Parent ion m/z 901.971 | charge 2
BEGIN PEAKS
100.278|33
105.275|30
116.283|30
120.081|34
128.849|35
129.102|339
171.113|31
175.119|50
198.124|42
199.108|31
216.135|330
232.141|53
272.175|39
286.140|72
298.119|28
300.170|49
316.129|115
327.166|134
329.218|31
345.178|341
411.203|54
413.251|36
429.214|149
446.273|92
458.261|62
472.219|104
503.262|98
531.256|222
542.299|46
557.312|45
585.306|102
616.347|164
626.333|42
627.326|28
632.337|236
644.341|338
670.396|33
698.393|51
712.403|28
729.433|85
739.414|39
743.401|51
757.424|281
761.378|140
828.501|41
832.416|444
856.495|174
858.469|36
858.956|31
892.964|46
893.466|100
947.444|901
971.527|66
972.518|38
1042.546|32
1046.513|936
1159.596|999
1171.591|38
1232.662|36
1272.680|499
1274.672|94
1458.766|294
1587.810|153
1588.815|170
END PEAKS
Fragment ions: 175.12 (y1 +R) | 232.14 (y2 +G) | 446.27 (y4 +TL) | 632.34 (y6 +GE) | 761.38 (y7 +E) | 832.42 (y8 +A) | 947.44 (y9 +D) | 1046.51 (y10 +V) | 1159.60 (y11 +L) | 1272.68 (y12 +L) | 1458.77 (y13 +W) | 1587.81 (y14 +E) | 216.14 (b2 +SK) | 345.18 (b3 +E) | 531.26 (b4 +W) | 644.34 (b5 +L) | 757.42 (b6 +L) | 856.50 (b7 +V) | 971.53 (b8 +D) | 1171.59 (b10 +AE) | 198.12 (b2-18) | 199.11 (b2-17) | 327.17 (b3-18) | 626.33 (b5-18) | 739.41 (b6-18) | 503.26 (a4) | 616.35 (a5) | 729.43 (a6) | 828.50 (a7) | 892.96 (parent-18^2) | 171.11 (int. LG) | 272.18 (int. WL-28) | 286.14 (int. VDA) | 298.12 (int. EW-18) | 300.17 (int. WL) | 316.13 (int. EW) | 411.20 (int. EWL-18) | 429.21 (int. EWL) | 542.30 (int. EWLL) | 557.31 (int. KEWL) | 1588.82 (y14 iso1)
Likeliest peptide: SKEWLLVDAEGETLGR
Estimated confidence: almost certain
Modifications: none; Formula: C79H127N21O27; Matched intensity: 85%; Cleavages seen: 12 of 15; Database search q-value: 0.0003; Protein: Large ribosomal subunit protein uL13 (rplM, F0RC30); Protein positions: 17-32; Protein's organism: Cellulophaga lytica; Precursor neutral mass: 1801.927 Da; Cleavage: one end was not made by the enzyme; Residues whose order the peaks leave open: S1-K2, G11-E12, T13-L14

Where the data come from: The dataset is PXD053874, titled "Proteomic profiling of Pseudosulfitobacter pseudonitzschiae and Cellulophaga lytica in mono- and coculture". Species listed for the study: Cellulophaga lytica and Pseudosulfitobacter pseudonitzschiae. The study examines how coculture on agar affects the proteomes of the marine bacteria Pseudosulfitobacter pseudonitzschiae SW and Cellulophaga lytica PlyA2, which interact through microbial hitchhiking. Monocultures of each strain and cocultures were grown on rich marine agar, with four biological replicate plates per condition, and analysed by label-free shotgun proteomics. Recorded for this sample: material: cells from agar colonies; medium: RMAR agar (1.2% agar). Digestion of the proteins employed trypsin. Mass spectrometer Orbitrap Exploris 480, fragmentation HCD.